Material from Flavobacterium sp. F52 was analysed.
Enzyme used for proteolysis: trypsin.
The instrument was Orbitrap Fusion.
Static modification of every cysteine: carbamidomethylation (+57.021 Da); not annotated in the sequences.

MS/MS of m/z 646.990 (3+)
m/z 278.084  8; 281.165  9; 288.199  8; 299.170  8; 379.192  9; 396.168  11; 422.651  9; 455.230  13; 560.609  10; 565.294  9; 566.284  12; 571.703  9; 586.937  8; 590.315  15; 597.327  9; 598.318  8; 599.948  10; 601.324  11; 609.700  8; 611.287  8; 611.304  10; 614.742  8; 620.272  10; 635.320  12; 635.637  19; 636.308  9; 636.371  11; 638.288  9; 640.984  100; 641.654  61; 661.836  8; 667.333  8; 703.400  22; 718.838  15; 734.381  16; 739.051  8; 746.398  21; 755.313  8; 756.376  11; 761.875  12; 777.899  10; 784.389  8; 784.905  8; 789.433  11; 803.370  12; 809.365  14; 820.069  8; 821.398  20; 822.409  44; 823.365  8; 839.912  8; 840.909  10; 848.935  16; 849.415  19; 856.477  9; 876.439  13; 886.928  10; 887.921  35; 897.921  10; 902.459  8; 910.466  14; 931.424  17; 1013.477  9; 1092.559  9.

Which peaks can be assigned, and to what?
455.230  y7(2+)
638.288  b5-18
640.984  precursor-18(3+)
718.838  b11(2+)
746.398  y6
784.389  y12(2+)
803.370  b6
839.912  b13(2+)
848.935  y13(2+)
887.921  b14-18(2+)
931.424  b7
1013.477  b8-17

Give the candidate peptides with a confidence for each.
EIEHFFQVYKDLENK - 99%